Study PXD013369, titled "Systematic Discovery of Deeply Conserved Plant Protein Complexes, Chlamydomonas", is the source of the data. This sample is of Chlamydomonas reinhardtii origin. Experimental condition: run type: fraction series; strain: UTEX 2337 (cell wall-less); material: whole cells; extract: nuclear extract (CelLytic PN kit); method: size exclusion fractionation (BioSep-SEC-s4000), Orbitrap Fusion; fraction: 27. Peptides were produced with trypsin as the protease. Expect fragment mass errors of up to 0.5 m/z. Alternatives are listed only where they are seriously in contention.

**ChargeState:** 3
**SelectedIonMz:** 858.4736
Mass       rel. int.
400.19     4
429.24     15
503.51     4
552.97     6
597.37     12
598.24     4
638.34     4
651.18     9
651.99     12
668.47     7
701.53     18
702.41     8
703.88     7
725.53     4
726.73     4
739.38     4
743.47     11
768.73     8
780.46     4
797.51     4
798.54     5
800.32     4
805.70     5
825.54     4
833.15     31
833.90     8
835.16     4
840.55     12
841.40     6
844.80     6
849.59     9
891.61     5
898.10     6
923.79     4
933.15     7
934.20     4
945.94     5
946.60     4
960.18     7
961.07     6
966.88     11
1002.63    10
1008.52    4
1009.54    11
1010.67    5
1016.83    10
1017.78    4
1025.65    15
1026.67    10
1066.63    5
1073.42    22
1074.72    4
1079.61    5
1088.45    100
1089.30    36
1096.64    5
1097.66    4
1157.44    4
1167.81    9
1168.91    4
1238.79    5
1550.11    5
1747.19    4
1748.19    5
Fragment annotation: y4 (429.24); y7 +EEI (800.32); y9 +PK (1025.65); y10 +A (1096.64); y11 +A (1167.81); y12 +A (1238.79); y15++ +AAA (726.73); y20++ (933.15); y24++ (1088.45); y25+++ +K (768.73); b8 (638.34); b10 +AA (780.46); b15++ (597.37); b17++ +AA (668.47); b18++ +A (703.88); b19++ +A (739.38); b24++ (1016.83); b25++ +I (1073.42); b27++ +PA (1157.44); b14-H2O++ (552.97); y9 isotope (1026.67); y10 isotope (1097.66); y11 isotope (1168.91)
Leading candidate: AGAAKPAAAAAATVAAAAAAPKEEIPANK
Reliability: 0.99
Modifications: none
Molecular formula: C112H189N33O36
Monoisotopic mass: 2572.3973 Da
Mass error: +0.6 ppm
Intensity explained: 46%
Bond coverage: 15 of 28
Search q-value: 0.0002
Taxon: Chlamydomonas reinhardtii
Stretches of unproven order: A1-A4, P6-A8, A11-V14, P21-K22, P26-A27, N28-K29